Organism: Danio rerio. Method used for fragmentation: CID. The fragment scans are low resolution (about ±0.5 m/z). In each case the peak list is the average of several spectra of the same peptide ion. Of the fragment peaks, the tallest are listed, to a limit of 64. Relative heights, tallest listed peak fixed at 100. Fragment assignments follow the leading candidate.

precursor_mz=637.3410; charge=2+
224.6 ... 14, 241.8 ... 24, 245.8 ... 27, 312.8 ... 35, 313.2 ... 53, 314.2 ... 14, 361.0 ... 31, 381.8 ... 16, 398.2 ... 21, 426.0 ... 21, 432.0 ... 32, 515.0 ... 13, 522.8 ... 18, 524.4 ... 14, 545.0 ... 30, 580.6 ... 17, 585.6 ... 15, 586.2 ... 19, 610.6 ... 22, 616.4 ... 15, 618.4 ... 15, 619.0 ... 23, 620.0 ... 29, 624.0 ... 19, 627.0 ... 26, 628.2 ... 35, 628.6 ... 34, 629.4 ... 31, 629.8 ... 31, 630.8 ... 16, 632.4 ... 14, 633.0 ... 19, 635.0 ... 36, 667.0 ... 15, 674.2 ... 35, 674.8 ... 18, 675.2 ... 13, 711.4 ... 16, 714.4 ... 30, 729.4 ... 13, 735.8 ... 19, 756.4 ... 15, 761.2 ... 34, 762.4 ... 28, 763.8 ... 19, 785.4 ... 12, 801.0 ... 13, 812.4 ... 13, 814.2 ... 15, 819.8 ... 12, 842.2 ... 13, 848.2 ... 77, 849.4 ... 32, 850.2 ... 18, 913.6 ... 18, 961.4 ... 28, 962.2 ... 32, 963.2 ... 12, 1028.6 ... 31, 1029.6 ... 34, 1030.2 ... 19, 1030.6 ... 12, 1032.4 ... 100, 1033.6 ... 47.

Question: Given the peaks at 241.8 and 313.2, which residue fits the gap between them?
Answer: gap=71.4; residue=alanine (A); residue mass=71.0

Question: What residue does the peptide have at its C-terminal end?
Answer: Arginine [R].

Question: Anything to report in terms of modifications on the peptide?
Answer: None.

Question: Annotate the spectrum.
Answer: 245.8 is y2 +AR | 361.0 is y3 +D | 432.0 is y4 +A | 545.0 is y5 +L | 674.2 is y6 +E | 761.2 is y7 +S | 848.2 is y8 +S | 961.4 is y9 +L | 1032.4 is y10 +A | 580.6 is y11 2+ +Q | 241.8 is b2 +LQ | 313.2 is b3 +A | 426.0 is b4 +L | 729.4 is b7 +SSE | 842.2 is b8 +L | 1028.6 is b10 +AD | 398.2 is a4 | 628.2 is prec-H2O 2+ | 1033.6 is y10 M+1

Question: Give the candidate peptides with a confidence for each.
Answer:
- LQALSSELADAR (prob. 0.99)